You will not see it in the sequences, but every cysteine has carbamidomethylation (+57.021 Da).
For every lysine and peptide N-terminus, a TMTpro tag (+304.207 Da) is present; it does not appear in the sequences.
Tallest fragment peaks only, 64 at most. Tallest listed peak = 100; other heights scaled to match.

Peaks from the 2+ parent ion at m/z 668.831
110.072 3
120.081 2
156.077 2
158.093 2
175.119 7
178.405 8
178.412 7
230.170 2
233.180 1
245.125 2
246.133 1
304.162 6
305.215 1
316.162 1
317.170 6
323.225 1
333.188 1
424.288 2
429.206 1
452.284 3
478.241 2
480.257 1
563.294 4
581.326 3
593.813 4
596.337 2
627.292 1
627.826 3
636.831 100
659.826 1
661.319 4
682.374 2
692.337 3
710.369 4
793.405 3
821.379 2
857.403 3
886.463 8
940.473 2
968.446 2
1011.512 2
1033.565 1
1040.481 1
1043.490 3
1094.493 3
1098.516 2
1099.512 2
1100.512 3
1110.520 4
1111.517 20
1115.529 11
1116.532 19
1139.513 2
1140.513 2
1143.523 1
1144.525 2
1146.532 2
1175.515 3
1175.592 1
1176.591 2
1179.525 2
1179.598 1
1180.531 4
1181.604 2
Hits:
* FEEM[+15.9949]FASR - 0.90
Chemical formula: C53[13C]7H90N12[15N]2O18S
Bonds covered: 6 of 7
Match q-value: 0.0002
Residues the ladder does not order: A6-S7
Peak identities:
110.072 3 ?
120.081 2 imm. F
156.077 2 ?
158.093 2 y1-NH3
175.119 7 y1
178.405 8 ?
178.412 7 ?
230.170 2 ?
233.180 1 ?
245.125 2 y2-NH3
246.133 1 ?
304.162 6 ?
305.215 1 tag ion
316.162 1 y3-NH3
317.170 6 ?
323.225 1 ?
333.188 1 y3
424.288 2 a1
429.206 1 ?
452.284 3 b1
478.241 2 ?
480.257 1 y4
563.294 4 y5-CH4SO
581.326 3 b2
593.813 4 ?
596.337 2 ?
627.292 1 y5
627.826 3 ?
636.831 100 precursor-CH4SO^2
659.826 1 precursor-H2O^2
661.319 4 ?
682.374 2 a3
692.337 3 y6-CH4SO
710.369 4 b3
793.405 3 b4-CH4SO
821.379 2 y7-CH4SO
857.403 3 b4
886.463 8 ?
940.473 2 b5-CH4SO
968.446 2 ?
1011.512 2 b6-CH4SO
1033.565 1 ?
1040.481 1 ?
1043.490 3 ?
1094.493 3 ?
1098.516 2 ?
1099.512 2 ?
1100.512 3 ?
1110.520 4 ?
1111.517 20 ?
1115.529 11 ?
1116.532 19 ?
1139.513 2 ?
1140.513 2 ?
1143.523 1 ?
1144.525 2 b7-H2O
1146.532 2 ?
1175.515 3 ?
1175.592 1 ?
1176.591 2 ?
1179.525 2 ?
1179.598 1 ?
1180.531 4 ?
1181.604 2 ?

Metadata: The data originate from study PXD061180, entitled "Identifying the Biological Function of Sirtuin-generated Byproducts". The sample under study is from Homo sapiens. Sample conditions: strain: HCT116; material: cell lysate; extract: soluble fraction after 48-58 °C heat gradient; multiplexed treatments: water control, O-acetyl-ADP-ribose, ADP-ribose, nicotinamide, NAD, AMP (1 mM each). The digest was prepared with trypsin. Note that the data were acquired on Orbitrap Fusion Lumos with HCD fragmentation.